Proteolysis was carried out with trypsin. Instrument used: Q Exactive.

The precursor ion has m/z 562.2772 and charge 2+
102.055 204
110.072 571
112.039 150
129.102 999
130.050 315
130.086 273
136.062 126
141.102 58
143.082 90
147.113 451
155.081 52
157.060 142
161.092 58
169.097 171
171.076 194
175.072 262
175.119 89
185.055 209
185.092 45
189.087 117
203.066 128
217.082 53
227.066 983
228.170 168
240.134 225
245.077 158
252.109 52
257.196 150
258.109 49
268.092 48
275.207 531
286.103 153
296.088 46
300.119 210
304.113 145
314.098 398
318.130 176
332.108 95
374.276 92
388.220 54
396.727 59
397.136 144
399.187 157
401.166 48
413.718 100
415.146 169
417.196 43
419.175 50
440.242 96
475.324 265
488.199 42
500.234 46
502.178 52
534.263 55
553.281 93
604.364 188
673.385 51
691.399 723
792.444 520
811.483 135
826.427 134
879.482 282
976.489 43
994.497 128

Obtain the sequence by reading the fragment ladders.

The 2+ precursor ion, m/z 562.2772, has neutral mass 1122.540 Da.

y ions, from the C-terminus, starting at water plus a proton (19.018):
y1 147.113: +128.095 = K
y2 275.207: +128.094 = K
y3 374.276: +99.069 = V
y4 475.324: +101.048 = T
y5 604.364: +129.040 = E
y6 691.399: +87.035 = S
y7 792.444: +101.045 = T
y8 879.482: +87.038 = S
y9 994.497: +115.015 = D
Gap from the last y ion to MH+: 129.05 = perhaps E

The b-ion series, read from the N-terminus, with a start of 1.007 (one proton):
b1 130.050: +129.043 = perhaps E
b2 245.077: +115.027 = D
b3 332.108: +87.031 = S

Partial sequence: [129.043 Da]DSTSETVKK.

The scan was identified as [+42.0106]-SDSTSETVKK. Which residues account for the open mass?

Gap 129.043 -> [+42.0106]-S (129.043)
Total: 1122.540 Da calculated, 1122.540 Da from the precursor.

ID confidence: 0.99
Ion assignments: 147.11 y1 | 275.21 y2 | 374.28 y3 | 475.32 y4 | 604.36 y5 | 691.40 y6 | 792.44 y7 | 396.73 y7(2+) | 879.48 y8 | 440.24 y8(2+) | 994.50 y9 | 130.05 b1 | 245.08 b2 | 332.11 b3 | 129.10 y1-H2O | 130.09 y1-NH3 | 257.20 y2-H2O | 673.39 y6-H2O | 976.49 y9-H2O | 227.07 b2-H2O | 314.10 b3-H2O | 415.15 b4-H2O | 502.18 b5-H2O | 102.06 a1 | 217.08 a2 | 304.11 a3 | 161.09 internal-ST-CO | 171.08 internal-ST-H2O | 175.07 internal-DS-CO | 185.06 internal-DS-H2O | 189.09 internal-ST | 203.07 internal-DS | 228.17 internal-VK | 300.12 internal-TSE-H2O | 318.13 internal-TSE | 417.20 internal-SETV | 419.18 internal-TSET